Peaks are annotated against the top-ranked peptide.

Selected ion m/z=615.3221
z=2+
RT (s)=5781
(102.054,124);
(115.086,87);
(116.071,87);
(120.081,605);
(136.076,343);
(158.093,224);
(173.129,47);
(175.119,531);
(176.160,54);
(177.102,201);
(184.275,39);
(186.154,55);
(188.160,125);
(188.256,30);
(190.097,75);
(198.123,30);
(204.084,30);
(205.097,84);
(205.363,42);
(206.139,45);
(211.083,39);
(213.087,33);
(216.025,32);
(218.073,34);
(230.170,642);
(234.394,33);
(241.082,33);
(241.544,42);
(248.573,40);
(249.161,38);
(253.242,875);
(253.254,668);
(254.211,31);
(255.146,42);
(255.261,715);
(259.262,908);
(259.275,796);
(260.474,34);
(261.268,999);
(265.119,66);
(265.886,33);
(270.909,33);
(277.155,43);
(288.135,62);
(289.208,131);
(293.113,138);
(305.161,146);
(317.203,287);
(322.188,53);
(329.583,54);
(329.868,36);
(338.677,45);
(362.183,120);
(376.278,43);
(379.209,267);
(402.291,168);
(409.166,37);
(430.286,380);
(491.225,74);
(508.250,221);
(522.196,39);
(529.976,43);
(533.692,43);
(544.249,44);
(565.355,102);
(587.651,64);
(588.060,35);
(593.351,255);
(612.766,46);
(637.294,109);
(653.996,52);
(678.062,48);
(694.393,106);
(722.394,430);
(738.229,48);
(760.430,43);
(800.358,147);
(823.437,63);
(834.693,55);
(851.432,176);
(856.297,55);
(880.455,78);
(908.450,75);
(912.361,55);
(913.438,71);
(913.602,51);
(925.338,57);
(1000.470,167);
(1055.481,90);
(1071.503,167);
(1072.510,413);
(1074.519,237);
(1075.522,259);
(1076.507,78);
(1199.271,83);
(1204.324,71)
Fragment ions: imm E (102.05) | imm F (120.08) | imm Y (136.08) | y1-NH3 (158.09) | y1 (175.12) | whole tag (230.17) | a1 (289.21) | y2-NH3 (305.16) | b1 (317.20) | y2 (322.19) | y3-NH3 (362.18) | y3 (379.21) | a2 (402.29) | b2 (430.29) | y4-NH3 (491.23) | y4 (508.25) | a3 (565.36) | b3 (593.35) | y5 (637.29) | a4 (694.39) | b4 (722.39) | y6 (800.36) | a5 (823.44) | b5 (851.43) | a6 (880.46) | b6 (908.45) | y7 (913.44)
Proposed sequence: (+229.16)-SIYEEGFR
Match confidence: confident
PTMs: a TMT 6/10/11-plex tag on the N-terminus; Formula: C53[13C]4H85N12[15N]O17; Bond coverage: 7 of 7; Stretches of unproven order: none

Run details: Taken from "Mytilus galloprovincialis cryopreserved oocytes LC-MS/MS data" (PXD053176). The origin of the sample is Mytilus galloprovincialis. Experimental condition: material: oocytes; multiplexed conditions: seawater control, DMSO 1.5 M, ethylene glycol 1.5 M, each cryoprotectant with flash freezing or monitored slow freezing; fraction: 2. Protein digestion was performed with trypsin. Instrument | LTQ Orbitrap Elite.